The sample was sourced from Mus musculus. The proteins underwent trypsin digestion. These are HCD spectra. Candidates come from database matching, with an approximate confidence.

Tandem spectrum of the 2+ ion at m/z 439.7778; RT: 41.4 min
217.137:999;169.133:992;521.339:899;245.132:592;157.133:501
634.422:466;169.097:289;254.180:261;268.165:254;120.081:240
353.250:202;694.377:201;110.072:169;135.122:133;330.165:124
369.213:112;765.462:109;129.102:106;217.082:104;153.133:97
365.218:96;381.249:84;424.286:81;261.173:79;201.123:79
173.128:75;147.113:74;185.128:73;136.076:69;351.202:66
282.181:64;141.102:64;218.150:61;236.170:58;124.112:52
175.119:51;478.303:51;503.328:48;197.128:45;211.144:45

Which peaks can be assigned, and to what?
153.133 y1 +K[Label:13C(6)] | 254.180 y2 +T | 353.250 y3 +V | 424.286 y4 +A | 521.339 y5 +P | 261.173 y5++ | 634.422 y6 +I | 765.462 y7 +M | 245.132 b2 +LM | 135.122 y1-H2O | 236.170 y2-H2O | 503.328 y5-H2O | 217.137 a2 | 141.102 int PA-CO | 169.097 int PA | 173.128 int VT-CO | 201.123 int VT | 211.144 int IP | 268.165 int PAV | 282.181 int IPA | 369.213 int PAVT | 381.249 int IPAV

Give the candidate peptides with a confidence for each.
- LMIPAVTK[Label:13C(6)] | 99%